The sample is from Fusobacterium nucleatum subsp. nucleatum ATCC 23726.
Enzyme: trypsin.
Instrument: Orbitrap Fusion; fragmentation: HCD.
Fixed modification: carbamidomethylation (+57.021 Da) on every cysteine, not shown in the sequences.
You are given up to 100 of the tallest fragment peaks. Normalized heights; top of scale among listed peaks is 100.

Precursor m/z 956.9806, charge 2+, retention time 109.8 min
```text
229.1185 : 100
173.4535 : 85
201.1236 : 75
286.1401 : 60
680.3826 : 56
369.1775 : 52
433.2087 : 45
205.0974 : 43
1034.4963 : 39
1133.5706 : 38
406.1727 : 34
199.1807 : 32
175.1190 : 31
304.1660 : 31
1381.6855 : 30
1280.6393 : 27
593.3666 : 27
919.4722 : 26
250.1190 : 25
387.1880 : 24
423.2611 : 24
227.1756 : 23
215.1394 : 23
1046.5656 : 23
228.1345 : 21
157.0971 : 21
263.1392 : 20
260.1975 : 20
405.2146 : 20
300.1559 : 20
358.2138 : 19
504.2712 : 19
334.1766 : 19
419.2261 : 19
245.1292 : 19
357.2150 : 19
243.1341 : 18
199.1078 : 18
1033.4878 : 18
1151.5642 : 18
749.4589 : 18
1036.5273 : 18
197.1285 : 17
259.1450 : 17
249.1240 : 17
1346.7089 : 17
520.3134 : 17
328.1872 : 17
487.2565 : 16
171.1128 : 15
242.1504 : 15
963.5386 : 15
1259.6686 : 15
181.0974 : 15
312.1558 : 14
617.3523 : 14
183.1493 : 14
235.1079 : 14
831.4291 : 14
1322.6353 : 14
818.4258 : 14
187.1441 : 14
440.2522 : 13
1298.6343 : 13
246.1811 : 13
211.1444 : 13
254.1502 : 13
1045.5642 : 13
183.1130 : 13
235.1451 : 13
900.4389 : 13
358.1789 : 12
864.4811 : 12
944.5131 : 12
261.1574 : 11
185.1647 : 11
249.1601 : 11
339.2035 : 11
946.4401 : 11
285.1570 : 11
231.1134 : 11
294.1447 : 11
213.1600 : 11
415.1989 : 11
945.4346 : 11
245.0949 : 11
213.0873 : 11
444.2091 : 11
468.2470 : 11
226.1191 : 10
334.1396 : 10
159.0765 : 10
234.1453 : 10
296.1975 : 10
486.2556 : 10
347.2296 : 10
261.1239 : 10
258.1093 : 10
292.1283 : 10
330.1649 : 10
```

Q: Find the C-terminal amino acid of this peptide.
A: Residue: lysine (K).

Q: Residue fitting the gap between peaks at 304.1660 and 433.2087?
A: Peak-to-peak difference 129.0427; matches glutamate (E), residue mass 129.0426.

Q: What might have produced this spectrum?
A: FGVEVTFVDTSNLEEVK (prob. 0.99)

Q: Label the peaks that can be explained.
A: 246.18 [y2] | 504.27 [y4] | 617.35 [y5] | 818.43 [y7] | 919.47 [y8] | 1034.50 [y9] | 1133.57 [y10] | 1280.64 [y11] | 1381.69 [y12] | 205.10 [b2] | 304.17 [b3] | 433.21 [b4] | 357.22 [y3-H2O] | 486.26 [y4-H2O] | 415.20 [b4-H2O] | 405.21 [a4]